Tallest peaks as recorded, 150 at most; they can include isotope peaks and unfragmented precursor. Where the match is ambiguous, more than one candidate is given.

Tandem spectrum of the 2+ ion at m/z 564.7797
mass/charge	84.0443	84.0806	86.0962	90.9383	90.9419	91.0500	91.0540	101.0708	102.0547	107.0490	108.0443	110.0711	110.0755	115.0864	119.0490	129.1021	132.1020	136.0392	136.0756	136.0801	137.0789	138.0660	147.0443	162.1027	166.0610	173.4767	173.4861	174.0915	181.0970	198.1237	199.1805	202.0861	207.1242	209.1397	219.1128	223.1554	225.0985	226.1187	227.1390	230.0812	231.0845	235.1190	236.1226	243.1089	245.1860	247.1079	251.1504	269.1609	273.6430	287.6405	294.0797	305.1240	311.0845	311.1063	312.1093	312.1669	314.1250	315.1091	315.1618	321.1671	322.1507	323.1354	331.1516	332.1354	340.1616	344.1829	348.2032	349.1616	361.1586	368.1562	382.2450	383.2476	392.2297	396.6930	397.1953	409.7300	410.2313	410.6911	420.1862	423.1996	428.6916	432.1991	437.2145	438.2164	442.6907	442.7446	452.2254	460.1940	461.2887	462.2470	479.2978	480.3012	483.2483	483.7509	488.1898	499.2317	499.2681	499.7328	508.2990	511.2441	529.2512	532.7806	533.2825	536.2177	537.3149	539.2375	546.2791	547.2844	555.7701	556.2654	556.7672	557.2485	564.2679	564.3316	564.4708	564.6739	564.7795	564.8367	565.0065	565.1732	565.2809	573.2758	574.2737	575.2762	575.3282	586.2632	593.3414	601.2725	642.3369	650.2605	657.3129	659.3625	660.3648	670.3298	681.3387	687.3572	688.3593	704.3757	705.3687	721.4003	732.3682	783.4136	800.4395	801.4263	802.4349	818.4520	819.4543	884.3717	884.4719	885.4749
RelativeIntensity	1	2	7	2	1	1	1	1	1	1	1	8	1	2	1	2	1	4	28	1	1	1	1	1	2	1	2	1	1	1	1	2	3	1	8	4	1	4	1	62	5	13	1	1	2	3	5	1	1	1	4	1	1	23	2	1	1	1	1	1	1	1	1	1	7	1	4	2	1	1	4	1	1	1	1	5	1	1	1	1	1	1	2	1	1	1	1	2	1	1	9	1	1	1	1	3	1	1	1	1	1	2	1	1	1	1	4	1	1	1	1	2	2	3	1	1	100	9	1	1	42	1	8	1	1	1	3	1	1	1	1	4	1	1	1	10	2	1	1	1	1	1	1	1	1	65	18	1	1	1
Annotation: y1 at 132.1020; y2 at 245.1860; y3 at 382.2450; y4 at 479.2978; y5 at 593.3414; y6 at 721.4003; y7 at 818.4520; y7^2 at 409.7300; y8^2 at 483.2483; b2 at 311.1063; b4 at 536.2177; b5 at 650.2605; b7 at 884.3717; b7^2 at 442.6907; b8^2 at 499.2317; y4-H2O at 461.2887; y6-NH3 at 704.3757; y7-NH3 at 801.4263; b2-CH4SO at 247.1079; b5-CH4SO at 586.2632; precursor-CH4SO^2 at 532.7806; precursor-H2O^2 at 555.7701; precursor-NH3^2 at 556.2654; precursor^2 at 564.7795; int PQ-CO at 198.1237; int PH-CO at 207.1242; int HI-CO at 223.1554; int PQ at 226.1187; int PH at 235.1190; int QN at 243.1089; int HI at 251.1504; int PQN at 340.1616; int PHI at 348.2032; int NPH at 349.1616; int PQNP at 437.2145; int NPHI at 462.2470; int PQNPH at 574.2737; int PQNPHI at 687.3572; Q-NH3 immonium at 84.0443; L/I immonium at 86.0962; Q immonium at 101.0708; H immonium at 110.0711; Y immonium at 136.0756; Y immonium 13C at 137.0789; int PH 13C at 236.1226; b2 13C at 312.1093; y3 13C at 383.2476; y7^2 13C at 410.2313; int PQNP 13C at 438.2164; y4 13C at 480.3012; y8^2 13C at 483.7509; b8^2 13C at 499.7328; precursor-CH4SO^2 13C at 533.2825; precursor-NH3^2 13C at 556.7672; int PQNPH 13C at 575.2762; int PQNPHI 13C at 688.3593; y7-NH3 13C at 802.4349; y7 13C at 819.4543
Likeliest peptide: YM(+15.99)PQNPHII (99%)
Modifications: oxidation on M2
Formula: C51H77N13O14S
Calculated monoisotopic mass: 1127.5434 Da
Bond coverage: 8 of 8
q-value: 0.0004
Protein match: Histone-binding protein RBBP7 (RBBP7, Q16576)
Taxon: Homo sapiens
Measured neutral mass: 1127.545 Da

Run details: The analysed material came from Homo sapiens. Conditions of this sample: run type: fraction series; strain: SK-N-MC expressing HLA-A*02:01; material: cells; health: Ewing sarcoma; treatment: interferon gamma; dose: 100 IU/mL; time: 24 h; extract: HLA class I peptides (bb7.2 immunoprecipitation); fraction: 8. Protease digestion: not performed. Note that the data were acquired on Orbitrap Fusion with HCD fragmentation.